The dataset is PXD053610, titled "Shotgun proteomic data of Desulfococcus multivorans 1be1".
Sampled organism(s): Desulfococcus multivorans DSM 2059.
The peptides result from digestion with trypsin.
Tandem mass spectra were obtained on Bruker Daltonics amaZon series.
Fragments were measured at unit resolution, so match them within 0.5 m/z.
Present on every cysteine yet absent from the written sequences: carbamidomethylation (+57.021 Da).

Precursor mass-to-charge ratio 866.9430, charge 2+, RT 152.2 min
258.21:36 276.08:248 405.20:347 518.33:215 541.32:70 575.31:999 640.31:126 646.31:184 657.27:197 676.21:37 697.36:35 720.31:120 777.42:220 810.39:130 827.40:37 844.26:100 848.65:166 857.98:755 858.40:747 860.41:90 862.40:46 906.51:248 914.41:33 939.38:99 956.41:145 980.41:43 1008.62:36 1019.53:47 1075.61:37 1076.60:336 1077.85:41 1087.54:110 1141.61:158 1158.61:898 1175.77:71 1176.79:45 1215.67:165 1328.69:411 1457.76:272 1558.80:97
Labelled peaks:
258.21  y2-H2O
276.08  y2
405.20  y3
518.33  y4
541.32  b6-NH3
575.31  y5
640.31  b7-NH3
646.31  y6
657.27  b7
697.36  b8-NH3
777.42  y7
810.39  b9-NH3
827.40  b9
857.98  parent-H2O(2+)
906.51  y8
939.38  b10-NH3
956.41  b10
1019.53  y9
1076.60  y10
1087.54  b11
1141.61  b12-NH3
1158.61  b12
1175.77  y11
1176.79  y11 iso1
1215.67  b13
1328.69  b14
1457.76  b15
1558.80  b16
Best candidate: NLGAAMVGLEMAGLETR
Confidence: 0.99
Mods: none; Matched intensity: 82%; Cleavages seen: 11 of 16; Order not shown by the fragments: N1-M6